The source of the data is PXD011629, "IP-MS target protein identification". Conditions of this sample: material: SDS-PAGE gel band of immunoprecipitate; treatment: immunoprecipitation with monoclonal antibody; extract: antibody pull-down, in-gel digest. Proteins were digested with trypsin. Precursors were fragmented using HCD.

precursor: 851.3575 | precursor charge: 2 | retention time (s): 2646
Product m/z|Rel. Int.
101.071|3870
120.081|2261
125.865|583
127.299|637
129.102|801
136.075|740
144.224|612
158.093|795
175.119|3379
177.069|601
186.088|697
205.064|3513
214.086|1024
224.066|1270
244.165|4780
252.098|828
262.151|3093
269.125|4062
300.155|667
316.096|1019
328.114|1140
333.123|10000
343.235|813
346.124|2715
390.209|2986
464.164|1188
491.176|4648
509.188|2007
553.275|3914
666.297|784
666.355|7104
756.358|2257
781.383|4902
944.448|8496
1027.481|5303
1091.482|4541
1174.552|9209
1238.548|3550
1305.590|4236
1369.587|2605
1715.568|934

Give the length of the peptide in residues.
13 residues.

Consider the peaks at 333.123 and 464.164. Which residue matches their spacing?
Subtraction gives 131.041, which matches the residue mass of methionine (M) (131.040).

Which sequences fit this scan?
{"M(ox)GQMFM(ox)YDLYQSR": "99%"}

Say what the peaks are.
101.071 Imm-Q; 120.081 Imm-F; 136.075 Imm-Y; 158.093 y1-NH3; 175.119 y1; 177.069 a2; 186.088 internal GQ; 205.064 b2; 262.151 y2; 269.125 b3-CH4SO; 316.096 b3-NH3; 333.123 b3; 390.209 y3; 464.164 b4; 553.275 y4; 666.355 y5; 781.383 y6; 944.448 y7; 1027.481 y8-CH4SO; 1091.482 y8; 1174.552 y9-CH4SO; 1238.548 y9; 1305.590 y10-CH4SO; 1369.587 y10